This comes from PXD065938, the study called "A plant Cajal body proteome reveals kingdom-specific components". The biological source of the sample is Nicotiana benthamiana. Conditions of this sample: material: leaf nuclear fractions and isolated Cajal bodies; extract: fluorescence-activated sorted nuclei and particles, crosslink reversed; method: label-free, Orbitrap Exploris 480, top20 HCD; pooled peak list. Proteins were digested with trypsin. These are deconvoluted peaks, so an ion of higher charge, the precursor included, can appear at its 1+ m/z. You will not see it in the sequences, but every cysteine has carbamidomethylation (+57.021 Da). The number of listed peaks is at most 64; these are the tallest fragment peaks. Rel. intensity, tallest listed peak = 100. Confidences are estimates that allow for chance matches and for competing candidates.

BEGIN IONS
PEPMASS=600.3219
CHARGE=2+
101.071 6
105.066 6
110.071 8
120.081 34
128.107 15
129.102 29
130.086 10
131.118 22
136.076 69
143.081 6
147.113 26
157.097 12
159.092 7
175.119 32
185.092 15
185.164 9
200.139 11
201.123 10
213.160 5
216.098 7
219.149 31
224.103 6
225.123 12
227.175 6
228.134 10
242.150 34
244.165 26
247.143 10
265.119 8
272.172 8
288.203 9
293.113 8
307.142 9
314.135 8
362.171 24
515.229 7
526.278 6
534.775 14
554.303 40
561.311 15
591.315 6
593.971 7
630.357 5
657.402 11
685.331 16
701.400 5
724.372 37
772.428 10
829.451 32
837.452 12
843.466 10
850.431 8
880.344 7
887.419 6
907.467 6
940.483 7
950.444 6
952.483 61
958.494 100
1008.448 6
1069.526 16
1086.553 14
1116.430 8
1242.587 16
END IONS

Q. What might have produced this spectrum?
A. LQEGDQQILR
Match confidence: 0.99
Also possible: n/a

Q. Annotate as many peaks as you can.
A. 175.119 = y1, 288.203 = y2, 657.402 = y5, 772.428 = y6, 829.451 = y7, 958.494 = y8, 1086.553 = y9, 242.150 = b2, 940.483 = y8-18, 1069.526 = y9-17, 534.775 = y9-18^2, 225.123 = b2-17, 591.315 = p-18^2, 101.071 = imm(Q)

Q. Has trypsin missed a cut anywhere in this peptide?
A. No, none.

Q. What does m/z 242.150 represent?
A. The peak at m/z 242.150 belongs to b2, i.e. the first 2 residues (LQ), charge 1+.

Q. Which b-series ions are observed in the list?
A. b2.